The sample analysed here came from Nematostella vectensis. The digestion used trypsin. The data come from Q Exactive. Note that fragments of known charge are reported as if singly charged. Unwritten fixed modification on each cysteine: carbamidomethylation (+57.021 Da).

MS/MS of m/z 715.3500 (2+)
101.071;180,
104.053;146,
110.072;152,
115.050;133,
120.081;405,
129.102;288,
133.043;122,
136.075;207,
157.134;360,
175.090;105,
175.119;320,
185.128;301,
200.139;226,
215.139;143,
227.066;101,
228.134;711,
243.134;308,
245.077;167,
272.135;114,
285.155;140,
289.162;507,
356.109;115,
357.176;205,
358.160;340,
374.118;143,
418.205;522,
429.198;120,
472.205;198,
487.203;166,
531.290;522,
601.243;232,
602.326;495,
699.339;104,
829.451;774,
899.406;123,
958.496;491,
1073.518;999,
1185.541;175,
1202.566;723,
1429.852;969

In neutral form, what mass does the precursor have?
That works out to 1428.685 Da: (m/z − 1.00728) × 2.

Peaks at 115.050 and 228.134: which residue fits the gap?
Peak-to-peak difference 113.084; matches leucine or isoleucine (L/I), residue mass 113.084.

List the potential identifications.
(+43.01)-AIEDELNALENR
Certainty: 0.90

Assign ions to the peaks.
mz,ion
115.05,b1
157.13,int(AL-CO)
175.12,y1
185.13,int(AL)
200.14,a2
215.14,int(IE-CO)
227.07,int(ED-H2O)
228.13,b2
243.13,int(IE)
245.08,int(ED)
272.14,y2-NH3
289.16,y2
356.11,int(EDE-H2O)
357.18,b3
358.16,int(IED)
374.12,int(EDE)
418.21,y3
472.21,b4
487.20,int(IEDE)
531.29,y4
601.24,b5
602.33,y5
699.34,y6-NH3
829.45,y7
899.41,b8
958.50,y8
1073.52,y9
1185.54,y10-NH3
1202.57,y10

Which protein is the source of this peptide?
phosphoenolpyruvate carboxykinase (GTP) (NEMVEDRAFT_v1g166166, A7S416), residues 603 to 614.

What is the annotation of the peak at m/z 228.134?
The annotation at m/z 228.134 is b2, which stands for the first 2 residues (AI), charge 1+.

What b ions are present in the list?
b1, b2, b3, b4, b5 and b8.